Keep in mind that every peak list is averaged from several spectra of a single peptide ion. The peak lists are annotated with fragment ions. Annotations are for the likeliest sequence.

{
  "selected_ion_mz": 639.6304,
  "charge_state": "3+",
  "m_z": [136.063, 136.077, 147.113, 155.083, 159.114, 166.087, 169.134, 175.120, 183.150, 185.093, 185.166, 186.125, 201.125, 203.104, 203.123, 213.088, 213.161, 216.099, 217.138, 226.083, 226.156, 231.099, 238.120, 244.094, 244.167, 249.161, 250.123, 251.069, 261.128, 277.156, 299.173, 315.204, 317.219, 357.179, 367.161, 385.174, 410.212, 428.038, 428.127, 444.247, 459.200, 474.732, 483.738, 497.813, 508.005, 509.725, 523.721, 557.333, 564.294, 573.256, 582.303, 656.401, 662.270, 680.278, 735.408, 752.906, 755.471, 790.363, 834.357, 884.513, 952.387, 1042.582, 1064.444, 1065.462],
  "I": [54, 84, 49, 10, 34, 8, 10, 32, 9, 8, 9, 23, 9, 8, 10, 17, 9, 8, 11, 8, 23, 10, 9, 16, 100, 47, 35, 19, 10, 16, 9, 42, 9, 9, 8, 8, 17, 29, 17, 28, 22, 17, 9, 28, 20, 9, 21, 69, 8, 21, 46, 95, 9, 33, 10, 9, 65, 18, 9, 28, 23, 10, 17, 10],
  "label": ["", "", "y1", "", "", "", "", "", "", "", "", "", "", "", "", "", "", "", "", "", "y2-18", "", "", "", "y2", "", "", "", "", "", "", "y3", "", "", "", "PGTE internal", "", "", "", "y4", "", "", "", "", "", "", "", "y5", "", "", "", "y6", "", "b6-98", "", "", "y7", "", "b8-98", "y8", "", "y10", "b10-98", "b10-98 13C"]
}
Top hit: S(+79.97)VSRST(+79.97)PGTEVVLEAPK (prob. 30%); S(+79.97)VSRS(+79.97)TPGTEVVLEAPK (prob. 15%); SVSRS(+79.97)T(+79.97)PGTEVVLEAPK (prob. 15%); SVS(+79.97)RST(+79.97)PGTEVVLEAPK (prob. 15%); something unlisted (prob. 25%)
The doubt is over which residue is modified.

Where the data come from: The sample is from Escherichia coli. MS/MS fragmentation: HCD.